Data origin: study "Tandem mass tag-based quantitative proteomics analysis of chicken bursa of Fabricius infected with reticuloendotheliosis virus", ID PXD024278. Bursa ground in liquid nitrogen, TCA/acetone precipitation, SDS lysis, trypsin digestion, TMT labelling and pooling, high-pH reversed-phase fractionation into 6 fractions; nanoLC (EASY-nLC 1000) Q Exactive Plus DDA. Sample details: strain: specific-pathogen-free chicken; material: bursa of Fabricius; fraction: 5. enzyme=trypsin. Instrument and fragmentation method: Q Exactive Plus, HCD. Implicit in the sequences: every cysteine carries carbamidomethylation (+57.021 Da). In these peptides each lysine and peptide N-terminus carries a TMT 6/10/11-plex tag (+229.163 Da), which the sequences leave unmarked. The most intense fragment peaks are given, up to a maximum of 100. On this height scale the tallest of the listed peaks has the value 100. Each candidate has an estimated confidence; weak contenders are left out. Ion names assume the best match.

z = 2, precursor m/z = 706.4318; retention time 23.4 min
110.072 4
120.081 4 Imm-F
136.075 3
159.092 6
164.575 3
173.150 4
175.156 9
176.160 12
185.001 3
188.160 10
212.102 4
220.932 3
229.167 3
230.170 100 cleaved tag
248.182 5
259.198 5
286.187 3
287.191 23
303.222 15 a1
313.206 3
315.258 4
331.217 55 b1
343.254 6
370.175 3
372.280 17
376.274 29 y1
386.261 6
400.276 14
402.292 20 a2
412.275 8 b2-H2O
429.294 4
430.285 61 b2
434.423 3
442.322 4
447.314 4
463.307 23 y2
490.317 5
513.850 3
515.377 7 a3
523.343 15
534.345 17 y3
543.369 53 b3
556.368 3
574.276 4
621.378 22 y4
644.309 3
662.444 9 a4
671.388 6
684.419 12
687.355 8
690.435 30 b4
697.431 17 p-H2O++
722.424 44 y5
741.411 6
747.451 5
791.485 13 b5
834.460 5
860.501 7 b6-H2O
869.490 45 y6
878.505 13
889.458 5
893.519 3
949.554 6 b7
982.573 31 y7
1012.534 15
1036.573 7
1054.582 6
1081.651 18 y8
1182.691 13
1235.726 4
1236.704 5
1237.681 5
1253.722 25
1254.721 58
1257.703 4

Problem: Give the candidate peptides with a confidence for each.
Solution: TVLFTSASK - confident, 99%
Probably co-isolated: LVNDYMAK, 2+, precursor 706.40. Ions: 442.322 b2, 447.314 y2, 556.368 b3, 671.388 b4, 741.411 y4, 834.460 b5